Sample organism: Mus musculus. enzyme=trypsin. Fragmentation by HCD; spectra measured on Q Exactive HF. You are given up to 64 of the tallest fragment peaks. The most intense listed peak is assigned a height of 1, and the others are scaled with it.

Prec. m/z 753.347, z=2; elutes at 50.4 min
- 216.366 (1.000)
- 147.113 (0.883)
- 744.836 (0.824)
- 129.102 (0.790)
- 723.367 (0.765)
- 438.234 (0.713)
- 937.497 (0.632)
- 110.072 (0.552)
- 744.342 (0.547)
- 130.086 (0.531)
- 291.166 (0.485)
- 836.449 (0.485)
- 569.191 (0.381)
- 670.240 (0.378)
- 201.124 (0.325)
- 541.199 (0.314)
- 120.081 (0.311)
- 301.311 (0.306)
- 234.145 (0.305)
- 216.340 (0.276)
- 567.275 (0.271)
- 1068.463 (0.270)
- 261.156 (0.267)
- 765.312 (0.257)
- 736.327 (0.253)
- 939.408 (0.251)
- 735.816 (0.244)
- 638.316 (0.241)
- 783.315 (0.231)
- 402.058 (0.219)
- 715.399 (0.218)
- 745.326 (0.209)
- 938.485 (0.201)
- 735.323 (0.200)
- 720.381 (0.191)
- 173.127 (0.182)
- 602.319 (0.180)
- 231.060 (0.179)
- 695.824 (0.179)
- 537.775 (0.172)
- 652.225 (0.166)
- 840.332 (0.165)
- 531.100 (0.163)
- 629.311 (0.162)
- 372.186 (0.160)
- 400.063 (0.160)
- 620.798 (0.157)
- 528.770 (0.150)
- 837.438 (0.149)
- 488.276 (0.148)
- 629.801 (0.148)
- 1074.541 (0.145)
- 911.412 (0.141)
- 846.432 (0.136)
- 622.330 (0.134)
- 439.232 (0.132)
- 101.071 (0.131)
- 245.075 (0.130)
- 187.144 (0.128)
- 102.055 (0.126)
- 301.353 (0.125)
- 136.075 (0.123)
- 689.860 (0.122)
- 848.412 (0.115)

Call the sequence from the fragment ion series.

The precursor at m/z 753.347, charge 2+, has a neutral mass of 1504.679 Da.

y ladder, starting at 19.018 for water plus a proton, read from the C-terminus:
y1 147.113: +128.095 = K
y2 234.145: +87.032 = S
y3 291.166: +57.021 = G
y4 438.234: +147.068 = F
y5 567.275: +129.041 = E
y? 723.367: +156.092 = a gap, perhaps R, or G + V
y? 836.449: +113.082 = L/I
y? 937.497: +101.048 = T
y? 1074.541: +137.044 = H
Taking the last y ion from MH+ leaves 431.15 = an unresolved gap

b ladder, starting at 1.007 for a proton, read from the N-terminus:
b2 231.060: +230.053 = tentatively D + D
b? 569.191: +338.131 = an unresolved gap
b? 670.240: +101.049 = T
b? 783.315: +113.075 = L/I
b? 840.332: +57.017 = G
b? 939.408: +99.076 = V
b? 1068.463: +129.055 = E

Across the two ladders, b 231.060 to the complement of y 1074.541: 201.09 = a gap, perhaps N + S

Result: (230.053 Da)(201.09 Da)HTLGVEFGSK, incomplete where a mass is shown. Each L may be isoleucine.

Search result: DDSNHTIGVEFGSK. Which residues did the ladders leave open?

DD accounts for the 230.053 gap (calc. 230.054).
SN accounts for the 201.09 gap (calc. 201.075).
The whole peptide comes to 1504.679 Da, against 1504.679 measured.

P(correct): 99%
Matched peaks: {"147.113": "y1", "234.145": "y2", "291.166": "y3", "438.234": "y4", "567.275": "y5", "723.367": "y7", "836.449": "y8", "937.497": "y9", "1074.541": "y10", "537.775": "y10++", "638.316": "y12++", "695.824": "y13++", "231.060": "b2", "569.191": "b5", "670.240": "b6", "783.315": "b7", "840.332": "b8", "939.408": "b9", "1068.463": "b10", "129.102": "y1-H2O", "130.086": "y1-NH3", "528.770": "y10-H2O++", "629.311": "y12-H2O++", "629.801": "y12-NH3++", "652.225": "b6-H2O", "765.312": "b7-H2O", "541.199": "a5", "911.412": "a9", "744.342": "parent-H2O++", "744.836": "parent-NH3++", "102.055": "immonium E", "110.072": "immonium H", "120.081": "immonium F"}